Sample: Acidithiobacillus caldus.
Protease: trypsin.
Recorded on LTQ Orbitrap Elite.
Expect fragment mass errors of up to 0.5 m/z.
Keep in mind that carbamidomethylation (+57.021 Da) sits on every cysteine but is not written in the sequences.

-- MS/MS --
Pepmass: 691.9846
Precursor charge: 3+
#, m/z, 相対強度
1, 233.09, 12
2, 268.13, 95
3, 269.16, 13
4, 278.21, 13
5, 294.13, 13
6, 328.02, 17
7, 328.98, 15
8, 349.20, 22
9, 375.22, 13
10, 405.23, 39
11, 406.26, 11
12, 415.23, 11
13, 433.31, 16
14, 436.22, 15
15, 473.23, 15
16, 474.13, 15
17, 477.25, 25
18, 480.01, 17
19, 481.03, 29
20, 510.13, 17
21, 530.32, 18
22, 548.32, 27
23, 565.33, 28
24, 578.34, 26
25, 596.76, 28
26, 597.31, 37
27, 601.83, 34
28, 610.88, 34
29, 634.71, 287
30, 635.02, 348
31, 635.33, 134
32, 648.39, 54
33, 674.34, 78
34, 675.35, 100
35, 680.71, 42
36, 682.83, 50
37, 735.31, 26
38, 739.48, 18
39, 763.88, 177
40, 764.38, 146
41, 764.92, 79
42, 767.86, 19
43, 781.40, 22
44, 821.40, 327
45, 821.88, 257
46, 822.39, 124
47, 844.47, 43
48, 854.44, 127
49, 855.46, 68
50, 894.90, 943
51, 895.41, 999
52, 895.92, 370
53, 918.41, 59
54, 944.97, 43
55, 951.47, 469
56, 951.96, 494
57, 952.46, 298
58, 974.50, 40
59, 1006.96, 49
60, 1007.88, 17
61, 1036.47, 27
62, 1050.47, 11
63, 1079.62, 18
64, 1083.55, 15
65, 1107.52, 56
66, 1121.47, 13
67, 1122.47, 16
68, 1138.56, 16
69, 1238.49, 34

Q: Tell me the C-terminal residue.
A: Lysine (K)

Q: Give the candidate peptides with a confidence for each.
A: {"ATIFDGSYHEVDSSEAAFK": "99%"}

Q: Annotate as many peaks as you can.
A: 268.13 = b3-H2O+ | 405.23 = a4+ | 477.25 = y9++ | 565.33 = y5+ | 635.02 = y17+++ | 635.33 = y6-NH3+ | 674.34 = b7-H2O+ | 675.35 = b7-NH3+ | 682.83 = y12-H2O++ | 735.31 = y13++ | 763.88 = y14++ | 821.40 = y15++ | 854.44 = y8+ | 894.90 = y16++ | 951.47 = y17++ | 974.50 = b9-H2O+

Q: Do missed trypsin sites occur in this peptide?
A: Count: 0.

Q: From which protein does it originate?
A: Elongation factor G (fusA, A0A1E7YXP9), residues 571 to 589.